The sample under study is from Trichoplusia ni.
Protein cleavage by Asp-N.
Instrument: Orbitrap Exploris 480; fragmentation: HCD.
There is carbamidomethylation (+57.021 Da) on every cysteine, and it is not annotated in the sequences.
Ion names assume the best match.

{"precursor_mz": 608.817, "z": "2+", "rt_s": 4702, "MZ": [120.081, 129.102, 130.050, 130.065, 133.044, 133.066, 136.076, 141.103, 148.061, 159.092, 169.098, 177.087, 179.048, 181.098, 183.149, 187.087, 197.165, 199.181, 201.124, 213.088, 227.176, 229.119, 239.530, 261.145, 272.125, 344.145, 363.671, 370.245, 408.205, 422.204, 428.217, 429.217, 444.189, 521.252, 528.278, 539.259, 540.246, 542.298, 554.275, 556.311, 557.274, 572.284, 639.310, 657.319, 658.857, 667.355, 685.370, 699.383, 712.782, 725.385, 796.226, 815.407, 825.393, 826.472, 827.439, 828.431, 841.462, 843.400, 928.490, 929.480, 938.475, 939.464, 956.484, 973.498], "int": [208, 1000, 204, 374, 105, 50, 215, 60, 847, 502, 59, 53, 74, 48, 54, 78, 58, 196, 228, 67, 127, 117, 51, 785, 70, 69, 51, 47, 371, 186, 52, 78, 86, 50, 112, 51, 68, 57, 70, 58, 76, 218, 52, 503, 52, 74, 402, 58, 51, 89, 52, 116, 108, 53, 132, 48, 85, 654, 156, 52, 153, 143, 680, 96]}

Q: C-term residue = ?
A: Glutamate, E.

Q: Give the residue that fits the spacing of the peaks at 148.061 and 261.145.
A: The residue mass of leucine or isoleucine (L/I) is 113.084, which matches the gap of 113.084.

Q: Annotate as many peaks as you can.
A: 148.061 is y(1), 261.145 is y(2), 272.125 is b(3), 528.278 is b(5), 657.319 is b(6), 843.400 is b(7), 422.204 is b(7)++, 956.484 is b(8), 130.050 is y(1)-H2O, 542.298 is y(4)-H2O, 639.310 is b(6)-H2O, 825.393 is b(7)-H2O, 938.475 is b(8)-H2O, 939.464 is b(8)-NH3, 815.407 is a(7), 928.490 is a(8), 199.181 is int. LI-CO, 227.176 is int. LI, 429.217 is int. EWL, 444.189 is int. QEW, 557.274 is int. QEWL, 572.284 is int. KQEW, 159.092 is imm(W)

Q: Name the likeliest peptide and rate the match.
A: {"DGVKQEWLIE": "99%"}

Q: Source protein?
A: Cleavage and polyadenylation specificity factor subunit 5 (LOC113508922, A0A7E5X3X5), residues 133 to 142.